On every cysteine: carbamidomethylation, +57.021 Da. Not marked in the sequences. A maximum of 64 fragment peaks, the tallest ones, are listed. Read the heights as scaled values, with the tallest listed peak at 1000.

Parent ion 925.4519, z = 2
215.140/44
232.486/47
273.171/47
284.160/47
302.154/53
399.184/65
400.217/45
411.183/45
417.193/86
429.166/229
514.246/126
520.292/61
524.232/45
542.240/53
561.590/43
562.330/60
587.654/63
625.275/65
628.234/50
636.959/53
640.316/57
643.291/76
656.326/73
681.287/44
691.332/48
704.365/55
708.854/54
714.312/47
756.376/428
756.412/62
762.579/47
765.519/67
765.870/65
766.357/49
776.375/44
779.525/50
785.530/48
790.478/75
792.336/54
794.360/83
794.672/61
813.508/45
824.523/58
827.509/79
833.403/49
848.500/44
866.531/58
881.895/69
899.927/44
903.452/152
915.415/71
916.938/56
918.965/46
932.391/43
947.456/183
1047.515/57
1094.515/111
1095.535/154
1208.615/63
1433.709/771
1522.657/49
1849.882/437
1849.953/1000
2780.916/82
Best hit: TLSDPELFNEWTGNVK (99%)
Molecular formula: C83H124N20O28
Share of listed intensity explained: 45%
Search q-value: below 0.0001
Protein: Aspartate aminotransferase, cytoplasmic (GOT1, P33097)
Position in protein: 310-325
Precursor neutral mass: 1848.889 Da
Peaks accounted for: {"215.140": "b2", "284.160": "b3-H2O", "399.184": "b4-H2O", "400.217": "y4-NH3", "417.193": "b4", "514.246": "b5", "625.275": "b6-H2O", "643.291": "b6", "704.365": "y6", "708.854": "y12-NH3^2", "756.376": "b7", "765.870": "y13-H2O^2", "766.357": "y13-NH3^2", "833.403": "y7", "903.452": "b8", "916.938": "precursor-NH3^2", "947.456": "y8", "1094.515": "y9", "1433.709": "y12", "1849.882": "precursor"}

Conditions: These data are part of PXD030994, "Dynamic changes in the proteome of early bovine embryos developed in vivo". Organism: Bos taurus. Digestion: trypsin. The mass spectrometer used for acquisition was timsTOF Pro.